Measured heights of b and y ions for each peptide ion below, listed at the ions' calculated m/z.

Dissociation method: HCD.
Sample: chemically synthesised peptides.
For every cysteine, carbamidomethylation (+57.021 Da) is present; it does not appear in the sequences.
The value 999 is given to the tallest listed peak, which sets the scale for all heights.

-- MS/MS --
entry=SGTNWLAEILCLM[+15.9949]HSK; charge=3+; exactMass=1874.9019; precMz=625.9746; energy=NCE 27
m/z,I,annotation
145.061,173,b2
147.113,35,y1
234.145,127,y2
246.108,170,b3
316.165,23,y5^2
360.151,75,b4
371.204,119,y3
396.181,105,y6^2
452.723,134,y7^2
509.265,145,y8^2
518.239,180,y4
546.231,89,b5
573.786,147,y9^2
609.305,780,y10^2
631.323,186,y5
659.315,25,b6
665.846,999,y11^2
730.352,12,b7
758.886,806,y12^2
791.354,476,y6
815.908,526,y13^2
821.889,10,b14^2
859.394,39,b8
866.431,193,y14^2
894.942,114,y15^2
904.438,310,y7
972.479,18,b9
1017.522,101,y8
1146.565,80,y9
1217.602,118,y10
1330.686,30,y11

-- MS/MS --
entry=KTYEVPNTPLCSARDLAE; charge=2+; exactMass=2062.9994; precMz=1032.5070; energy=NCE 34
m/z,I,annotation
148.060,33,y1
230.150,143,b2
393.213,53,b3
522.256,253,b4
603.310,255,y5
621.324,586,b5
674.347,72,y6
722.348,51,y13^2
761.379,132,y7
921.409,101,y8
1034.494,38,y9
1131.546,549,y10
1232.594,93,y11
1346.637,55,y12
1443.690,999,y13
1542.758,65,y14

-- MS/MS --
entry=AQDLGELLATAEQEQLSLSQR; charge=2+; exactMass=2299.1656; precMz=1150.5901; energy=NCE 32
m/z,I,annotation
175.119,227,y1
200.103,202,b2
303.178,91,y2
315.130,530,b3
390.210,407,y3
428.214,114,b4
485.235,52,b5
503.294,136,y4
590.326,485,y5
614.278,201,b6
703.410,163,y6
727.362,245,b7
831.468,208,y7
840.446,140,b8
911.483,83,b9
960.511,249,y8
1088.569,290,y9
1217.612,391,y10
1288.649,600,y11
1389.697,886,y12
1460.734,999,y13
1573.818,522,y14
1686.902,185,y15
1815.945,41,y16
1872.966,122,y17

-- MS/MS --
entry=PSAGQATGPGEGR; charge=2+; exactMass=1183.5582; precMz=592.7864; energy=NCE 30
m/z,I,annotation
175.119,170,y1
185.092,663,b2
232.140,195,y2
256.129,317,b3
313.151,120,b4
361.183,125,y3
418.204,135,y4
441.209,328,b5
512.246,432,b6
515.257,355,y5
544.260,273,y12^2
572.279,808,y6
673.326,988,y7
744.363,999,y8
872.422,310,y9
929.444,656,y10
1000.481,785,y11
1087.513,716,y12

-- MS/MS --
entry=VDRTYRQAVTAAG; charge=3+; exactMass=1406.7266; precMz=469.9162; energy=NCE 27
m/z,I,annotation
147.076,114,y2
218.114,7,y3
319.161,2,y4
371.204,6,b3
396.212,4,b6^2
460.241,3,b7^2
495.759,42,b8^2
545.294,65,b9^2
595.817,283,b10^2
631.336,999,b11^2
666.855,274,b12^2

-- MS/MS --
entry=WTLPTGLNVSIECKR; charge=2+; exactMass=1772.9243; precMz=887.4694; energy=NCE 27
m/z,I,annotation
175.119,53,y1
288.134,133,b2
303.214,7,y2
401.218,26,b3
463.245,35,y3
588.314,12,y10^2
592.287,37,y4
599.319,7,b5
638.838,32,y11^2
656.340,14,b6
687.364,999,y12^2
705.371,14,y5
743.906,382,y13^2
769.424,23,b7
792.403,148,y6
794.430,58,y14^2
883.467,11,b8
891.472,55,y7
982.536,10,b9
1005.515,130,y8
1118.599,36,y9
1175.620,72,y10
1276.668,36,y11
1373.721,319,y12
1486.805,22,y13

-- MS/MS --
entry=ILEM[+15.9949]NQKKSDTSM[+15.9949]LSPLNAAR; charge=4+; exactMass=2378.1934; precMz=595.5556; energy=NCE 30
m/z,I,annotation
175.119,54,y1
227.175,125,b2
246.156,11,y2
317.193,42,y3
321.190,175,y6^2
356.218,23,b3
364.706,28,y7^2
431.236,188,y4
503.253,20,b4
513.578,11,b13^3
544.320,87,y5
580.283,26,b15^3
602.306,9,b10^2
617.296,9,b5
641.373,999,y6
652.829,10,b11^2
688.343,17,b18^3
696.345,44,b12^2
728.405,111,y7
745.355,10,b6
769.863,73,b13^2
826.405,19,b14^2
841.489,36,y8
918.448,25,b16^2

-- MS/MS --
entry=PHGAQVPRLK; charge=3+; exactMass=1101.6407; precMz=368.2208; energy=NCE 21
m/z,I,annotation
147.113,29,y1
235.119,228,b2
246.122,191,b5^2
257.179,141,y4^2
260.197,7,y2
292.140,9,b3
295.656,15,b6^2
306.713,14,y5^2
363.178,35,b4
370.742,29,y6^2
406.261,13,y7^2
416.298,17,y3
422.233,28,b8^2
434.772,477,y8^2
478.775,61,b9^2
491.236,504,b5
503.301,540,y9^2
513.351,999,y4
590.305,49,b6
612.419,86,y5
740.478,18,y6
811.515,8,y7
868.536,15,y8

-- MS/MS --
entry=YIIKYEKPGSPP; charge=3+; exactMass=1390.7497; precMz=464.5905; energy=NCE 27
m/z,I,annotation
116.071,958,y1
213.123,893,y2
277.155,570,b2
300.155,60,y3
454.230,78,y5
501.766,506,y9^2
558.308,999,y10^2
582.325,170,y6
590.324,128,b10^2
614.850,534,y11^2
810.440,115,b6
874.430,634,y8
1002.525,85,y9

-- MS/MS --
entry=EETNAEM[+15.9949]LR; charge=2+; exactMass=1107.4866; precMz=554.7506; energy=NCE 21
m/z,I,annotation
175.119,212,y1
259.092,309,b2
288.203,206,y2
318.163,4,y5^2
360.140,74,b3
375.184,111,y6^2
425.708,533,y7^2
435.238,424,y3
474.183,31,b4
490.229,30,y8^2
545.220,89,b5
564.281,999,y4
635.318,650,y5
674.263,18,b6
749.361,385,y6
821.298,12,b7
850.409,552,y7
934.382,13,b8
979.451,9,y8